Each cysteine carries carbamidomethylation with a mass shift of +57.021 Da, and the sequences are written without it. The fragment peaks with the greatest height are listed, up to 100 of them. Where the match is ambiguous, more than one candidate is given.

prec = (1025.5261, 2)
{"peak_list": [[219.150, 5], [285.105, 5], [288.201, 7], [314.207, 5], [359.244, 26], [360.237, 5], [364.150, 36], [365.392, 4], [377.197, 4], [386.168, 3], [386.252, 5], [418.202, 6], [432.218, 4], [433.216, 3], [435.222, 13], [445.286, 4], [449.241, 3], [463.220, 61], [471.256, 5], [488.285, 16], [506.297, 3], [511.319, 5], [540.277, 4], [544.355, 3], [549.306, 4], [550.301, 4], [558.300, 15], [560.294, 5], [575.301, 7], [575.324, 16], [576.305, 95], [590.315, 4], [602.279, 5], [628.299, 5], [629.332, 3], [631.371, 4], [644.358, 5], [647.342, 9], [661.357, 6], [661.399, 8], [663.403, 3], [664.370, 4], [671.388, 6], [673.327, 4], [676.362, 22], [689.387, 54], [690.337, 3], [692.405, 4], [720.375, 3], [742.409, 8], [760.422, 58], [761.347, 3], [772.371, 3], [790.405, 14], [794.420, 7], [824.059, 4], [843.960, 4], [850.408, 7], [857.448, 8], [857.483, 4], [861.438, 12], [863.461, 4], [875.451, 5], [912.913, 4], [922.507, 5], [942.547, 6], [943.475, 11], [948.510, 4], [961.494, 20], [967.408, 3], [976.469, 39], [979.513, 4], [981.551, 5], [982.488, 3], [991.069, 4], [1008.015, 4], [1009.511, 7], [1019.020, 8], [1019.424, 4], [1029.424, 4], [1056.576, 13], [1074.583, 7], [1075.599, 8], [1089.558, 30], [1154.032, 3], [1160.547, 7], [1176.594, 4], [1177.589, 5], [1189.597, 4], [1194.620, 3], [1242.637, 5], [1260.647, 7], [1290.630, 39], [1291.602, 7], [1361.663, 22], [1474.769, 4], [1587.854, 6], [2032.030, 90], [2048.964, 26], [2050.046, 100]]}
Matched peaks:
y2: 288.201
y3: 359.244
b3: 364.150
a4: 435.222
b4: 463.220
y4-NH3: 471.256
y4: 488.285
b5-H2O: 558.300
y5: 575.324
b5: 576.305
b6-H2O: 671.388
y6: 676.362
b6: 689.387
b7-H2O: 742.409
b7: 760.422
y7: 790.405
y15^2: 794.420
y16^2: 843.960
b8-NH3: 857.448
y8: 861.438
b9-H2O: 943.475
b9: 961.494
y9: 976.469
b10-H2O: 1056.576
b10: 1074.583
y10: 1089.558
y11: 1176.594
y11 isotope: 1177.589
b11: 1189.597
b12-H2O: 1242.637
b12: 1260.647
y12: 1290.630
y13: 1361.663
y14: 1474.769
y15: 1587.854
prec: 2050.046
Candidate peptides: {"SEFVILANSLDANTSEAIR": "99%"}
Molecular formula: C88H144N24O32
Calculated monoisotopic mass: 2049.0378 Da
Mass error: -0.1 ppm
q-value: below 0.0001
Residues whose order the peaks leave open: S1-F3, I18-R19

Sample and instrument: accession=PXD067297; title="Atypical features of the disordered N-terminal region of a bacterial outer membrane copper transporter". Taxon: Caulobacter vibrioides NA1000. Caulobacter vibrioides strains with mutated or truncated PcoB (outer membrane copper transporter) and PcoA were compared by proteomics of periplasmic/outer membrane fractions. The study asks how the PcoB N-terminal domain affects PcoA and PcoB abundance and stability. Sample conditions: strain: NA1000; medium: PYE. The enzyme used for digestion was trypsin. Run on timsTOF Pro.